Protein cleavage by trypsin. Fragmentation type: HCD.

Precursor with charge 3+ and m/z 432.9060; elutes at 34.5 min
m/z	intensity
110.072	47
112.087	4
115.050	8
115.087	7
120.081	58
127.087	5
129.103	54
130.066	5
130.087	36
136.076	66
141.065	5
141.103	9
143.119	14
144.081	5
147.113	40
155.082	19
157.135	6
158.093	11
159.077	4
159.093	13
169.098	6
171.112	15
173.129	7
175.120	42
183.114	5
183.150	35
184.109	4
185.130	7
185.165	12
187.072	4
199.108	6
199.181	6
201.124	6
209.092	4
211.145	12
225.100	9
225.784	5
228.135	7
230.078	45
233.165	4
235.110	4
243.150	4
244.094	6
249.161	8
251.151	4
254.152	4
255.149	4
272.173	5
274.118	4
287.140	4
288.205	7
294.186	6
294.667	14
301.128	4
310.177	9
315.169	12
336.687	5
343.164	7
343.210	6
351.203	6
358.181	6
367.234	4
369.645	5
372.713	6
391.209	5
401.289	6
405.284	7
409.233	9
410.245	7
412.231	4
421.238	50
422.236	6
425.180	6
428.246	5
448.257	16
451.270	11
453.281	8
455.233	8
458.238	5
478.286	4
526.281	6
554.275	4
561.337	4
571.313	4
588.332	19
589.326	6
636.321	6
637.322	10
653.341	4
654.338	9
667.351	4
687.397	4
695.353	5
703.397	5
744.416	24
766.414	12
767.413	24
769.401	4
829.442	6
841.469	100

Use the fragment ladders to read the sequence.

Precursor m/z = 432.9060, charge = 3+, neutral mass = 1295.696 Da.

The y series is read from the C-terminus and starts from water plus a proton (19.018):
y1 175.120: +156.102 = R
y2 288.205: +113.085 = L/I
y3 451.270: +163.065 = Y
y4 588.332: +137.062 = H
y5 687.397: +99.065 = V
y6 744.416: +57.019 = G
y7 841.469: +97.053 = P
Last y ion to whole peptide (MH+): 455.23 = residues left unassigned

Beginning at a proton (1.007), read the b ions from the N-terminus:
b2 171.112: +170.105 = tentatively A + V, or G + L/I, order unknown
b3 228.135: +57.023 = G
b4 343.164: +115.029 = D

b 343.164 plus y 841.469 differs from the neutral mass plus two protons by 113.08 = L/I

Partial sequence: [170.105]GDLPGVHYLR. Any L could be I.

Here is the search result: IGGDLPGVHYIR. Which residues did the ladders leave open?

170.105: IG, 170.106 by calculation
The whole peptide comes to 1295.699 Da, against 1295.696 measured.

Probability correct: 99%
Fragment matches:
110.072 → imm(H)
112.087 → imm(R-NH3)
136.076 → imm(Y)
143.119 → a2
158.093 → y1-NH3
171.112 → b2
175.120 → y1
228.135 → b3
230.078 → int. GGD
254.152 → int. PGV
288.205 → y2
294.667 → y4²⁺
315.169 → a4
343.164 → b4
367.234 → int. LPGV
372.713 → y6²⁺
391.209 → int. PGVH
421.238 → y7²⁺
451.270 → y3
526.281 → y9-H2O²⁺
554.275 → int. PGVHY
588.332 → y4
687.397 → y5
744.416 → y6
841.469 → y7
Probable second peptide in the scan: NKPIILSHHMLPGFK, 4+, precursor 433.75. Ions: y1 147.113, y3 351.203, y4 448.257, b4 453.281, y7 829.442